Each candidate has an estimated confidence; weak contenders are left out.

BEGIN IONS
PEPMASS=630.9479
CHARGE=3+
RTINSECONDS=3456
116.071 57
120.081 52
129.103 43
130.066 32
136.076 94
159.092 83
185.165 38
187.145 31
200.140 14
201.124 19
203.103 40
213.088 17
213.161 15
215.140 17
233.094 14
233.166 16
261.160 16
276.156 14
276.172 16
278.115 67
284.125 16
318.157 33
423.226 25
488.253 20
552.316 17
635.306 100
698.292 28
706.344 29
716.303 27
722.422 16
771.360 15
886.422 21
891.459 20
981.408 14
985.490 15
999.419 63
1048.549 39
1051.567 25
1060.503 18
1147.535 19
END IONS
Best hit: EWREDPADWAPDFKE (prob. 0.90)
Modified residues: none; Elemental formula: C86H115N21O28; Monoisotopic mass: 1889.8220 Da; Intensity explained: 40%; Bonds covered: 6 of 14; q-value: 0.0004; Observed mass: 1889.822 Da; Stretches of unproven order: E1-D5, P6-D8, P11-D12, K14-E15
Assigned peaks:
635.306: y5
159.092: imm W
999.419: b8
120.081: imm F
318.157: y5++
706.344: y6
698.292: b5-H2O
716.303: b5
423.226: y3
488.253: internal PDFK
284.125: internal DPA
276.156: y2
981.408: b8-H2O

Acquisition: Conditions of this sample: organism: mouse cecal microbiota; treatment: 100% U-13C glucose labelling; medium: deoxygenated M9 medium with 0.3 g/L sodium thioglycolate; setting: anaerobic incubation. enzyme=trypsin. MS instrument: Orbitrap Fusion Lumos | fragmentation: HCD.